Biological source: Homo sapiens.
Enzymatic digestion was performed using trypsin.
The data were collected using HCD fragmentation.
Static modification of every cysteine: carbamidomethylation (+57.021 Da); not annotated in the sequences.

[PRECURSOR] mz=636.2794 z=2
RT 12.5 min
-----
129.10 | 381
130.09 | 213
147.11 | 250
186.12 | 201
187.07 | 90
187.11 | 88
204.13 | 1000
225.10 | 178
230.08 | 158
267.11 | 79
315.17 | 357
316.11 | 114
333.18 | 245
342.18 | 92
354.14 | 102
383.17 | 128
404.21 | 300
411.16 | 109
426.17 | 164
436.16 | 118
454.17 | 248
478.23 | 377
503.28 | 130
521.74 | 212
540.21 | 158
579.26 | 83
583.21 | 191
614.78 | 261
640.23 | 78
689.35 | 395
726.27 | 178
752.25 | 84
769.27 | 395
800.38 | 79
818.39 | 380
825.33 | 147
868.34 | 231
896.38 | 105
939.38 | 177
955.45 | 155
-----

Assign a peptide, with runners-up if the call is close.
{"(carb)-ADSHEGEVAEGK": "confident, 99%"}

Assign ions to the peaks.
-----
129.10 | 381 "y1-H2O"
130.09 | 213 "y1-NH3"
147.11 | 250 "y1"
186.12 | 201 "y2-H2O"
187.07 | 90 "int. EG"
187.11 | 88 "y2-NH3"
204.13 | 1000 "y2"
225.10 | 178 "int. SH"
230.08 | 158 "b2"
267.11 | 79 "int. HE"
315.17 | 357 "y3-H2O"
316.11 | 114 "int. EGE"
333.18 | 245 "y3"
342.18 | 92 "?"
354.14 | 102 "int. SHE"
383.17 | 128 "?"
404.21 | 300 "y4"
411.16 | 109 "int. SHEG"
426.17 | 164 "a4"
436.16 | 118 "b4-H2O"
454.17 | 248 "b4"
478.23 | 377 "y9++"
503.28 | 130 "y5"
521.74 | 212 "y10++"
540.21 | 158 "?"
579.26 | 83 "y11++"
583.21 | 191 "b5"
614.78 | 261 "?"
640.23 | 78 "b6"
689.35 | 395 "y7"
726.27 | 178 "?"
752.25 | 84 "?"
769.27 | 395 "b7"
800.38 | 79 "y8-H2O"
818.39 | 380 "y8"
825.33 | 147 "?"
868.34 | 231 "b8"
896.38 | 105 "?"
939.38 | 177 "b9"
955.45 | 155 "y9"
-----

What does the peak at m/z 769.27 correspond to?
The annotation at m/z 769.27 is b7, which stands for the first 7 residues (ADSHEGE), charge 1+.

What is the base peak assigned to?
m/z 204.13, ion y2, the last 2 residues (GK), charge 1+.

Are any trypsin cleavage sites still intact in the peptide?
Missed sites: 0.